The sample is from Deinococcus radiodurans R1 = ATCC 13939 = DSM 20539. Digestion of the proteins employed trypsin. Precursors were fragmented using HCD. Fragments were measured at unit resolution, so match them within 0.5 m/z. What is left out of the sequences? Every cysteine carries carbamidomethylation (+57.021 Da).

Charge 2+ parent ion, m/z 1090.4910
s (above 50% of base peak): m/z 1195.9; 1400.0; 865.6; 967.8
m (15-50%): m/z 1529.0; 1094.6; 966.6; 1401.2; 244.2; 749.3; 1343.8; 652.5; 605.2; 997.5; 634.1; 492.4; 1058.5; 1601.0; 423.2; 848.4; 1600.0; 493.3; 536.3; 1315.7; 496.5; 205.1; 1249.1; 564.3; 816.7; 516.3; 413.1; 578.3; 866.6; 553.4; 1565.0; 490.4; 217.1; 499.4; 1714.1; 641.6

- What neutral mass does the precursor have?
  The expression (m/z − 1.00728) × 2 evaluates to 2178.967 Da.

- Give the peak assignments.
  - 492.4: y4
- 865.6: y7 +PYL
- 966.6: y8 +T
- 1094.6: y9 +Q
- 1195.9: y10 +T
- 1400.0: y12 +GF
- 1529.0: y13 +E
- 1600.0: y14 +A
- 1714.1: y15 +N
- 652.5: b6
- 1315.7: b12
- 564.3: b5-17
- 553.4: a5
- 1058.5: a10
- 866.6: y7 iso1
- 1401.2: y12 iso1
- 1601.0: y14 iso1

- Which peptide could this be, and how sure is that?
  SDTYNAEGFTQTPYLSTER
Match probability: 0.99